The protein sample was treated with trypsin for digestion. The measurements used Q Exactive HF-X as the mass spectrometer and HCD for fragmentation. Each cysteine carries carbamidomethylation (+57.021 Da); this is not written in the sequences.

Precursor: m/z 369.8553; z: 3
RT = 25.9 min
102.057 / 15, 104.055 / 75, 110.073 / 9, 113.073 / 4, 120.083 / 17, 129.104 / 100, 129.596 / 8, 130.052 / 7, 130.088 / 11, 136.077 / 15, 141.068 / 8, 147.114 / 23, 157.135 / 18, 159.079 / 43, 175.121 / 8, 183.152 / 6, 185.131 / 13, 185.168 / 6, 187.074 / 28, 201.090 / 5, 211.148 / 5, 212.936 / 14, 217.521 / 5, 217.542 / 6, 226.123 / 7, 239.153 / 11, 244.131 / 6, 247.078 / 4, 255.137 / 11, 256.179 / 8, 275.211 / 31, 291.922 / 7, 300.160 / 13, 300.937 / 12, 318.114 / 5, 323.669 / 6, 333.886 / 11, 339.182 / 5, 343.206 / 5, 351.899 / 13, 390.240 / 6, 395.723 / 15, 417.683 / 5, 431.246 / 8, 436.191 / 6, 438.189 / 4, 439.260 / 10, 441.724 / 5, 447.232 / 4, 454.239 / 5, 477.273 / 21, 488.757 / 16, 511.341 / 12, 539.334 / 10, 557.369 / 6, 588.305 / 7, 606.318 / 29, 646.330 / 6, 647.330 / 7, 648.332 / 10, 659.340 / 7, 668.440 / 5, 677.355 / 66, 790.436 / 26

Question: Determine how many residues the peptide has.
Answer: Peptide length = 10 residues.

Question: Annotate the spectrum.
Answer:
147.114 → y1
275.211 → y2
390.240 → y3
477.273 → y4
606.318 → y5
677.355 → y6
339.182 → y6^2
790.436 → y7
395.723 → y7^2
431.246 → y8^2
488.757 → y9^2
247.078 → b2
318.114 → b3
129.104 → y1-H2O
130.088 → y1-NH3
129.596 → y2-NH3^2
588.305 → y5-H2O
659.340 → y6-H2O
157.135 → int(AL-CO)
159.079 → int(N[Deamidated]A-CO)
185.131 → int(AL)
187.074 → int(N[Deamidated]A)
201.090 → int(AE)
244.131 → int(DK)
300.160 → int(N[Deamidated]AL)
102.057 → immonium E
104.055 → immonium M

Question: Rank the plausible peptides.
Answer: MN[Deamidated]ALAESDKK
Probability correct: 0.99

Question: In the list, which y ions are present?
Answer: y1, y2, y3, y4, y5, y6, y7, y8 and y9.

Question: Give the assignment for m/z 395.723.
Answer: m/z 395.723 corresponds to y7^2, i.e. the last 7 residues (LAESDKK), charge 2+.

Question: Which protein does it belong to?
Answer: Small ribosomal subunit protein uS19 (rpsS, A0AAW9K890, Carnobacterium maltaromaticum), residues 19 to 28.